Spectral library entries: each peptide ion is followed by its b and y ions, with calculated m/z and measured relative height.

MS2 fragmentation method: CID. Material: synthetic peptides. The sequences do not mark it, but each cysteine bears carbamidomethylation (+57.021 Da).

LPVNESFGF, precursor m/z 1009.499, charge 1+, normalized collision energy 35
310.213,4 = b3
370.176,5 = y3
424.255,26 = b4
457.208,11 = y4
553.298,100 = b5
586.251,4 = y5
640.330,50 = b6
700.294,36 = y6
787.398,93 = b7
799.362,17 = y7
844.420,61 = b8
896.415,60 = y8

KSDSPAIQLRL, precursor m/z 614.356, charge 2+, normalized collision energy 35
216.134,4 = b2
288.203,6 = y2
331.161,23 = b3
401.287,15 = y3
405.763,3 = y7^2
418.193,8 = b4
449.279,3 = y8^2
529.346,25 = y4
548.809,23 = b10^2
550.309,2 = y10^2
586.283,5 = b6
642.430,11 = y5
699.367,13 = b7
713.467,8 = y6
810.520,100 = y7
827.426,6 = b8
897.552,84 = y8
940.510,5 = b9
1012.579,35 = y9
1099.611,81 = y10

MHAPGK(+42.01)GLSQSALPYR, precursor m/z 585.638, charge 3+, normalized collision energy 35
175.119,1 = y1
218.121,2 = y3^2
269.107,4 = b2
274.663,3 = y4^2
332.665,2 = b6^2
338.182,2 = y2
340.144,7 = b3
361.176,2 = b7^2
417.727,33 = y7^2
435.235,87 = y3
437.197,2 = b4
461.243,31 = y8^2
494.218,1 = b5
517.785,2 = y9^2
525.263,31 = b10^2
546.296,4 = y10^2
548.319,56 = y4
568.779,48 = b11^2
604.298,44 = b12^2
619.356,44 = y5
660.840,100 = b13^2
664.324,7 = b6
706.388,39 = y6
708.386,10 = y13^2
709.366,3 = b14^2
721.345,6 = b7
743.904,4 = y14^2
790.898,5 = b15^2
834.447,30 = y7
921.479,18 = y8
1049.520,2 = b10
1091.584,1 = y10
1320.673,1 = b13